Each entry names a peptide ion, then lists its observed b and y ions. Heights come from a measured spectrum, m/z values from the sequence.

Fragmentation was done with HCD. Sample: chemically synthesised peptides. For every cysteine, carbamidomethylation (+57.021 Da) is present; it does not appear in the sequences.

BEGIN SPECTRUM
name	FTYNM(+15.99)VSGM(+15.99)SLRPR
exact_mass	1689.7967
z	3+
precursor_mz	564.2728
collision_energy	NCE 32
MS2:
175.119 120 y1
249.123 520 b2
272.172 180 y2
416.727 140 y7^2
460.243 1000 y8^2
509.777 840 y9^2
526.230 40 b4
583.294 640 y10^2
628.389 40 y5
640.316 940 y11^2
721.848 940 y12^2
772.371 320 y13^2
919.478 40 y8
END SPECTRUM

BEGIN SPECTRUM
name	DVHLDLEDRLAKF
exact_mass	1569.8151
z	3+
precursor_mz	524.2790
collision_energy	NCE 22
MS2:
166.086 962 y1
215.103 231 b2
294.181 77 y2
317.705 154 y5^2
352.162 615 b3
375.219 731 y6^2
465.246 154 b4
496.282 692 y8^2
547.267 77 b9^2
553.796 500 y9^2
580.273 308 b5
603.809 77 b10^2
610.338 1000 y10^2
639.328 423 b11^2
678.867 962 y11^2
693.357 38 b6
703.375 808 b12^2
822.399 154 b7
END SPECTRUM

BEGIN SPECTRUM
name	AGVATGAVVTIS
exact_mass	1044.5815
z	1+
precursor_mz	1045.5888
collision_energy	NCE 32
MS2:
219.134 30 y2
228.134 310 b3
299.171 210 b4
320.182 30 y3
400.219 480 b5
457.241 390 b6
528.278 1000 b7
627.346 760 b8
726.414 110 b9
827.462 60 b10
940.546 50 b11
END SPECTRUM

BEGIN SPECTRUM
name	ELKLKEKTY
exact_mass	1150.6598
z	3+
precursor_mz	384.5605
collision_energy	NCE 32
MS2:
182.081 1000 y1
283.129 310 y2
334.684 70 y5^2
371.229 110 b3
391.226 70 y6^2
411.224 240 y3
435.276 110 b7^2
455.274 210 y7^2
485.800 390 b8^2
511.816 40 y8^2
540.266 270 y4
668.361 280 y5
781.445 120 y6
END SPECTRUM

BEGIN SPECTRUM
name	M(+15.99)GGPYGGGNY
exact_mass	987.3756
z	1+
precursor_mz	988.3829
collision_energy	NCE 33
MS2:
205.064 540 b2
262.086 450 b3
296.124 90 y2
359.138 150 b4
467.188 210 y5
522.202 350 b5
579.223 200 b6
630.252 130 y6
636.245 170 b7
693.266 140 b8
727.305 1000 y7
784.326 480 y8
807.309 90 b9
841.348 60 y9
END SPECTRUM

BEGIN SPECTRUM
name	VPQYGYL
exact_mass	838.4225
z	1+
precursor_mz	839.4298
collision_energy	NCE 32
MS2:
197.128 350 b2
295.165 250 y2
325.187 690 b3
352.187 40 y3
488.250 380 b4
515.250 290 y4
545.272 310 b5
643.309 90 y5
708.335 270 b6
740.361 1000 y6
END SPECTRUM